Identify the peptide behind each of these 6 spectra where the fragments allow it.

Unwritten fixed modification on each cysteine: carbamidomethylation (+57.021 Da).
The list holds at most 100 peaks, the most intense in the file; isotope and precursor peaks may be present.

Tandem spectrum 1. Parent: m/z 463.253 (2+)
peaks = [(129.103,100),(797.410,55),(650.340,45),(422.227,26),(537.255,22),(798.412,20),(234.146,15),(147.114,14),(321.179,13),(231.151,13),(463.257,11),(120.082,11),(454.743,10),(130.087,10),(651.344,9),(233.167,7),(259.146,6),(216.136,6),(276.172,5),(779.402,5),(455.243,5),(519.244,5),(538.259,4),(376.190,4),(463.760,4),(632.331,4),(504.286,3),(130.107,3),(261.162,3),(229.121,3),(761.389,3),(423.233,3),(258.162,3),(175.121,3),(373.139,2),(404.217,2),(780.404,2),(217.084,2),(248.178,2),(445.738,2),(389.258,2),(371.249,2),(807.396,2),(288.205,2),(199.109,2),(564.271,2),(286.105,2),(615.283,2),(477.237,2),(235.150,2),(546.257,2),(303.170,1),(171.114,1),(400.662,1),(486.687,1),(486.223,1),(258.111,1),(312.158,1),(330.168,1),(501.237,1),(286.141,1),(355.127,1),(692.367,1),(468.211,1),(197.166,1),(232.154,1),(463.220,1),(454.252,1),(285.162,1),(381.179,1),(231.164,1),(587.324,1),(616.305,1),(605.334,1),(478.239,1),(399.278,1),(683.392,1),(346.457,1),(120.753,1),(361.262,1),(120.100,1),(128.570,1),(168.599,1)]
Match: KFIDTSSK
ID confidence: 99%
Peaks accounted for: 147.114: y1 | 234.146: y2 | 321.179: y3 | 422.227: y4 | 537.255: y5 | 650.340: y6 | 797.410: y7 | 276.172: b2 | 389.258: b3 | 504.286: b4 | 605.334: b5 | 303.170: b5++ | 692.367: b6 | 779.402: b7 | 129.103: y1-H2O | 130.087: y1-NH3 | 216.136: y2-H2O | 404.217: y4-H2O | 519.244: y5-H2O | 632.331: y6-H2O | 258.162: b2-H2O | 259.146: b2-NH3 | 371.249: b3-H2O | 587.324: b5-H2O | 761.389: b7-H2O | 248.178: a2 | 361.262: a3 | 454.252: prec-H2O++ | 454.743: prec-NH3++ | 463.257: prec++ | 217.084: int(DT) | 229.121: int(ID) | 233.167: int(FI-CO) | 261.162: int(FI) | 312.158: int(IDT-H2O) | 330.168: int(IDT) | 376.190: int(FID) | 477.237: int(FIDT) | 120.082: Imm-F | 130.107: y1-H2O isotope | 235.150: y2 isotope | 423.233: y4 isotope | 455.243: prec-NH3++ isotope | 463.760: prec++ isotope | 478.239: int(FIDT) isotope | 538.259: y5 isotope | 651.344: y6 isotope | 780.404: b7 isotope | 798.412: y7 isotope

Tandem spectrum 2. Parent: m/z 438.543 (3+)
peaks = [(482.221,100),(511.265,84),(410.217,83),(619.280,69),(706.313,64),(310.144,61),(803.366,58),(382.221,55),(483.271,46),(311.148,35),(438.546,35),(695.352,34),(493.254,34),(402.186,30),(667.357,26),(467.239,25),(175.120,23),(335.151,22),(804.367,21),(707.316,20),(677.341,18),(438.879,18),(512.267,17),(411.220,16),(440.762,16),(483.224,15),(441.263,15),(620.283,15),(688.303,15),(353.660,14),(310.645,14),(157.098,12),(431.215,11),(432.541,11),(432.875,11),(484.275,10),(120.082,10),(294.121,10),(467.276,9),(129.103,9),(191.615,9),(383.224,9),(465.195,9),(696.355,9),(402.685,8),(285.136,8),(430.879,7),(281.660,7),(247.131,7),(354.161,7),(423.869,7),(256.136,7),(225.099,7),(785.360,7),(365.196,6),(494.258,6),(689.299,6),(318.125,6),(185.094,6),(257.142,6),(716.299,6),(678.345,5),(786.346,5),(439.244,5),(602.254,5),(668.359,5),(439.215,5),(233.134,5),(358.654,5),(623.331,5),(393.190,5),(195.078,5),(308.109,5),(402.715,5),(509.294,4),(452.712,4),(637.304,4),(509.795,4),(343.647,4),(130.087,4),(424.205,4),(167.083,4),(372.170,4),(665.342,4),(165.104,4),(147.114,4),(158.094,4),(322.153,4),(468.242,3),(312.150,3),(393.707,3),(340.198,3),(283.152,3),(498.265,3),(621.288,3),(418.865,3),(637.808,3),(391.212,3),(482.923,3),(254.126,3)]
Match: RN[-17.0265]GVTPSHFCR
ID confidence: 70%
Peaks accounted for: 175.120: y1 | 335.151: y2 | 482.221: y3 | 619.280: y4 | 310.144: y4++ | 706.313: y5 | 353.660: y5++ | 803.366: y6 | 402.186: y6++ | 452.712: y7++ | 254.126: b2 | 410.217: b4 | 511.265: b5 | 256.136: b5++ | 695.352: b7 | 158.094: y1-NH3 | 318.125: y2-NH3 | 465.195: y3-NH3 | 602.254: y4-NH3 | 688.303: y5-H2O | 785.360: y6-H2O | 786.346: y6-NH3 | 294.121: b3-NH3 | 393.190: b4-NH3 | 493.254: b5-H2O | 247.131: b5-H2O++ | 677.341: b7-H2O | 283.152: a3 | 382.221: a4 | 483.271: a5 | 667.357: a7 | 432.541: prec-H2O+++ | 438.546: prec+++ | 129.103: int(GV-CO) | 157.098: int(GV) | 167.083: int(PS-H2O) | 185.094: int(PS) | 225.099: int(SH) | 257.142: int(HF-CO) | 285.136: int(HF) | 308.109: int(FC) | 322.153: int(PSH) | 354.161: int(SHF-H2O) | 372.170: int(SHF) | 120.082: Imm-F | 310.645: y4++ isotope | 383.224: a4 isotope | 402.685: y6++ isotope | 411.220: b4 isotope | 432.875: prec-H2O+++ isotope | 438.879: prec+++ isotope | 439.215: prec+++ 2nd isotope | 483.224: y3 isotope | 484.275: a5 isotope | 494.258: b5-H2O isotope | 512.267: b5 isotope | 620.283: y4 isotope | 621.288: y4 2nd isotope | 668.359: a7 isotope | 678.345: b7-H2O isotope | 696.355: b7 isotope | 707.316: y5 isotope | 804.367: y6 isotope

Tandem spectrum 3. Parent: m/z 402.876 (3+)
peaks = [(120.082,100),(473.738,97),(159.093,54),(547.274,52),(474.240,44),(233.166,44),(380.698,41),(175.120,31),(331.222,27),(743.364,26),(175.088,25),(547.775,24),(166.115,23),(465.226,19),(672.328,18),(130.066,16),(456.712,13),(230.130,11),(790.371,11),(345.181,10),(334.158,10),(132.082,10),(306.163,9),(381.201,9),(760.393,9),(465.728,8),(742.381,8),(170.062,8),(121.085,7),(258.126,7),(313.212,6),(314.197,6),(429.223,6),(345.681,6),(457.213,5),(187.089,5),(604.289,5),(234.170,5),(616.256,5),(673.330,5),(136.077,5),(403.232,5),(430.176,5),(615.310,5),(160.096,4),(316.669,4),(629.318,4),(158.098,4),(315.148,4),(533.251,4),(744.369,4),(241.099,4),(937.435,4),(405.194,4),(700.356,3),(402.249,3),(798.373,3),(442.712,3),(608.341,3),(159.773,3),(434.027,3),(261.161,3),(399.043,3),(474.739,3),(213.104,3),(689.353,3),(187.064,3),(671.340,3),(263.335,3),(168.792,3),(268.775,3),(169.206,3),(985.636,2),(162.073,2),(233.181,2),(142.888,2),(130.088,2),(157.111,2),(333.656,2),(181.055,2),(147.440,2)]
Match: LFWAGWDRR
ID confidence: 99%
Peaks accounted for: 175.120: y1 | 331.222: y2 | 166.115: y2++ | 316.669: y4++ | 689.353: y5 | 345.181: y5++ | 760.393: y6 | 380.698: y6++ | 473.738: y7++ | 547.274: y8++ | 261.161: b2 | 157.111: y1-H2O | 313.212: y2-H2O | 314.197: y2-NH3 | 671.340: y5-H2O | 672.328: y5-NH3 | 742.381: y6-H2O | 465.226: y7-NH3++ | 743.364: b6-H2O | 233.166: a2 | 230.130: int(WA-CO) | 258.126: int(WA) | 306.163: int(FW-CO) | 315.148: int(WAG) | 334.158: int(FW) | 405.194: int(FWA) | 430.176: int(AGWD) | 120.082: Imm-F | 159.093: Imm-W | 121.085: Imm-F isotope | 160.096: Imm-W isotope | 234.170: a2 isotope | 345.681: y5++ isotope | 381.201: y6++ isotope | 465.728: y7-NH3++ isotope | 474.240: y7++ isotope | 474.739: y7++ 2nd isotope | 547.775: y8++ isotope | 673.330: y5-NH3 isotope | 744.369: b6-H2O isotope

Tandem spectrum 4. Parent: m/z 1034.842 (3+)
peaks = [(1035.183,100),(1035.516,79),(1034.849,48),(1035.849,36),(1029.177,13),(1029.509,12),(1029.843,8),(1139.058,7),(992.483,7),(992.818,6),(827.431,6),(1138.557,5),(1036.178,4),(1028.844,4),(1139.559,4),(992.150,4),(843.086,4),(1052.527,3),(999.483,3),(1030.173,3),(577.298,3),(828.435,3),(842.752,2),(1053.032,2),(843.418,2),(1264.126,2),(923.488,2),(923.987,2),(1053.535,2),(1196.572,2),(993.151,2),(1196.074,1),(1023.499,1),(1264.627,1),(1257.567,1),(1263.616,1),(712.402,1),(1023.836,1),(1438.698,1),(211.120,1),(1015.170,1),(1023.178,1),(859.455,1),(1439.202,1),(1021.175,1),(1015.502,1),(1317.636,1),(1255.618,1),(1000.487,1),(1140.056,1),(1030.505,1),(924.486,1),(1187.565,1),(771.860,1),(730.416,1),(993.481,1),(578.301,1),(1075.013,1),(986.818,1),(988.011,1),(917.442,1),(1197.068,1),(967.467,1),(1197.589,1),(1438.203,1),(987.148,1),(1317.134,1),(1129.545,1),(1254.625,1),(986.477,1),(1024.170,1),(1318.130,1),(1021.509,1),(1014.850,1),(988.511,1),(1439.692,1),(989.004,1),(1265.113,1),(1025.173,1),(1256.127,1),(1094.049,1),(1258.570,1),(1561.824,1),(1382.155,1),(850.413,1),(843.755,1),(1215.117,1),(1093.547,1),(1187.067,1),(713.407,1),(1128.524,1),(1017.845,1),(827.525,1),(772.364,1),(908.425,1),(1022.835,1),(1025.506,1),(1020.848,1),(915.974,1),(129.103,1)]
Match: ARIELEN[+0.9840]GDEEERFAAVVRPQDGASSAGK
ID confidence: 90%
Peaks accounted for: 577.298: y7 | 917.442: y10 | 923.488: y18++ | 988.011: y19++ | 1052.527: y20++ | 1138.557: y22++ | 1196.074: y23++ | 1317.134: y25++ | 1438.203: y27++ | 712.402: b6 | 827.431: b7 | 999.483: b9 | 1128.524: b10 | 1257.567: b11 | 771.860: b13++ | 1093.547: b19++ | 1263.616: b22++ | 129.103: y1-H2O | 1129.545: y22-H2O++ | 1187.067: y23-H2O++ | 1187.565: y23-NH3++ | 211.120: b2-NH3 | 1254.625: b22-H2O++ | 1028.844: prec-H2O+++ | 1029.177: prec-NH3+++ | 1034.849: prec+++ | 578.301: y7 isotope | 713.407: b6 isotope | 772.364: b13++ isotope | 828.435: b7 isotope | 923.987: y18++ isotope | 924.486: y18++ 2nd isotope | 988.511: y19++ isotope | 989.004: y19++ 2nd isotope | 1000.487: b9 isotope | 1029.509: prec-NH3+++ isotope | 1029.843: prec-NH3+++ 2nd isotope | 1030.173: prec-NH3+++ 3rd isotope | 1035.183: prec+++ isotope | 1035.516: prec+++ 2nd isotope | 1035.849: prec+++ 3rd isotope | 1053.032: y20++ isotope | 1053.535: y20++ 2nd isotope | 1094.049: b19++ isotope | 1139.058: y22++ isotope | 1139.559: y22++ 2nd isotope | 1140.056: y22++ 3rd isotope | 1196.572: y23++ isotope | 1197.068: y23++ 2nd isotope | 1258.570: b11 isotope | 1264.126: b22++ isotope | 1264.627: b22++ 2nd isotope | 1317.636: y25++ isotope | 1318.130: y25++ 2nd isotope | 1438.698: y27++ isotope | 1439.202: y27++ 2nd isotope | 1439.692: y27++ 3rd isotope

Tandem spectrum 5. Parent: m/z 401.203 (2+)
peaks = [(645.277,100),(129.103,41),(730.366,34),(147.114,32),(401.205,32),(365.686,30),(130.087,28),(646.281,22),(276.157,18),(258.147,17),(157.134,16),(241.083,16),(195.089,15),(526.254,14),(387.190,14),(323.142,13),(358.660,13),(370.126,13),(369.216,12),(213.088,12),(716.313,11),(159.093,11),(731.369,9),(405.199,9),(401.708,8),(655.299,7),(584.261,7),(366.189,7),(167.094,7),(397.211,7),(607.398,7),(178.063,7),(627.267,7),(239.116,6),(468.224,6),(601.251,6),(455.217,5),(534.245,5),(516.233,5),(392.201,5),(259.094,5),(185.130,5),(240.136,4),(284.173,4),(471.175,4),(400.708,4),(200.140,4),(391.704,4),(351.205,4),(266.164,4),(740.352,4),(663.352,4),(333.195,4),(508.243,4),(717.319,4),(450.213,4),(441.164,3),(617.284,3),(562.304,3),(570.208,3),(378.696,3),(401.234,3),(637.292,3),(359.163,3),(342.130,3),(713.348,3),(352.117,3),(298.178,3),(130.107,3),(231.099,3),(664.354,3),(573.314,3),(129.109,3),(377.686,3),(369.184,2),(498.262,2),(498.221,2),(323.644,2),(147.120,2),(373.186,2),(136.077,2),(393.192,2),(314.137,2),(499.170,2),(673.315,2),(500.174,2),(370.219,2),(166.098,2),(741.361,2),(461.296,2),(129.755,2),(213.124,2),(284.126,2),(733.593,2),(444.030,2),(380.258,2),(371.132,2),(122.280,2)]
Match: AIT[-18.0106]EEEK
ID confidence: 55%
Other possibilities: AITE[-18.0106]EEK (15%); AITEE[-18.0106]EK (15%)
These differ only in where the modification sits.
Peaks accounted for (best match): 147.114: y1 | 276.157: y2 | 405.199: y3 | 534.245: y4 | 617.284: y5 | 730.366: y6 | 365.686: y6++ | 185.130: b2 | 397.211: b4 | 526.254: b5 | 655.299: b6 | 129.103: y1-H2O | 130.087: y1-NH3 | 258.147: y2-H2O | 387.190: y3-H2O | 516.233: y4-H2O | 508.243: b5-H2O | 637.292: b6-H2O | 157.134: a2 | 369.216: a4 | 498.262: a5 | 392.201: prec-H2O++ | 401.205: prec++ | 342.130: int(T[-18.0106]EE) | 455.217: int(IT[-18.0106]EE) | 471.175: int(T[-18.0106]EEE) | 366.189: y6++ isotope | 370.219: a4 isotope | 401.708: prec++ isotope | 731.369: y6 isotope

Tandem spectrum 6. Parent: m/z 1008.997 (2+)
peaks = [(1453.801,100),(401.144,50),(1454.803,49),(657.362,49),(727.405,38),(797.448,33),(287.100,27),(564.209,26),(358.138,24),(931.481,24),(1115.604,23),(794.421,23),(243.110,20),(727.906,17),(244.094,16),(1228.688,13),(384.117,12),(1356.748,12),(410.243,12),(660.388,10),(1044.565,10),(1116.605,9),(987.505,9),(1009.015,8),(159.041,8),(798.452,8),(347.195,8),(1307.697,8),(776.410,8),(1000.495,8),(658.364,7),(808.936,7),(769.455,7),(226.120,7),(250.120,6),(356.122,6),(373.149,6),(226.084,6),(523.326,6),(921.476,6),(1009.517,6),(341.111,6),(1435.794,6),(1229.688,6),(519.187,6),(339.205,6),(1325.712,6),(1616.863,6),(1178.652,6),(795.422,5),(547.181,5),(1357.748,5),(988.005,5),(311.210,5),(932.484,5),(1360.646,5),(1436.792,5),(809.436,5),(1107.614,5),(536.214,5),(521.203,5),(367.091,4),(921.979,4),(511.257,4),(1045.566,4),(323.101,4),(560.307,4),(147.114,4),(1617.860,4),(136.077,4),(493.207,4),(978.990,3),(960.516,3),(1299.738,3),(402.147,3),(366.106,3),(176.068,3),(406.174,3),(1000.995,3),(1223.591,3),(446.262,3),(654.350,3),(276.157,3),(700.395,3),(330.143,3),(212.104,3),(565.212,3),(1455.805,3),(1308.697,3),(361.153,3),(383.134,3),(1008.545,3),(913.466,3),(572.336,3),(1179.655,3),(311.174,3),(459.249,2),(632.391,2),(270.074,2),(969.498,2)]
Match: [+43.0058]-DQNYPGAIAIHHPNVAEK
ID confidence: 70%
Peaks accounted for: 147.114: y1 | 276.157: y2 | 347.195: y3 | 446.262: y4 | 560.307: y5 | 657.362: y6 | 794.421: y7 | 931.481: y8 | 1044.565: y9 | 1115.604: y10 | 1228.688: y11 | 1356.748: y13 | 1453.801: y14 | 727.405: y14++ | 1616.863: y15 | 808.936: y15++ | 159.041: b1 | 287.100: b2 | 401.144: b3 | 564.209: b4 | 1223.591: b11 | 1360.646: b12 | 776.410: y7-H2O | 913.466: y8-H2O | 1435.794: y14-H2O | 921.476: y17-NH3++ | 270.074: b2-NH3 | 383.134: b3-H2O | 384.117: b3-NH3 | 547.181: b4-NH3 | 373.149: a3 | 536.214: a4 | 1000.495: prec-NH3++ | 212.104: int(PN) | 226.120: int(PGA) | 243.110: int(QN) | 311.174: int(PNV) | 339.205: int(PGAI) | 406.174: int(QNY) | 410.243: int(PGAIA) | 459.249: int(AIHH) | 511.257: int(PNVAE) | 523.326: int(PGAIAI) | 136.077: Imm-Y | 402.147: b3 isotope | 565.212: b4 isotope | 658.364: y6 isotope | 727.906: y14++ isotope | 795.422: y7 isotope | 809.436: y15++ isotope | 921.979: y17-NH3++ isotope | 932.484: y8 isotope | 1000.995: prec-NH3++ isotope | 1045.566: y9 isotope | 1116.605: y10 isotope | 1229.688: y11 isotope | 1357.748: y13 isotope | 1436.792: y14-H2O isotope | 1454.803: y14 isotope | 1455.805: y14 2nd isotope | 1617.860: y15 isotope

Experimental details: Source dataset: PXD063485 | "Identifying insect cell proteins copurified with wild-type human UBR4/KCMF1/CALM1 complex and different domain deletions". The sample was obtained from Trichoplusia ni. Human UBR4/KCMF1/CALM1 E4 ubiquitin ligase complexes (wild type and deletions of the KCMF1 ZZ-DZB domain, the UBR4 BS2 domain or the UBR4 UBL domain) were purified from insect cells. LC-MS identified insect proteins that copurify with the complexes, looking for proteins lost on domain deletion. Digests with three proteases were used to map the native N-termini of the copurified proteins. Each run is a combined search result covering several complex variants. Experimental condition: strain: High Five cells; material: purified recombinant human UBR4/KCMF1/CALM1 complex with copurified insect proteins; extract: HisTrap affinity and size-exclusion purification. Protease: trypsin. Instrument: Orbitrap Exploris 480; fragmentation: HCD.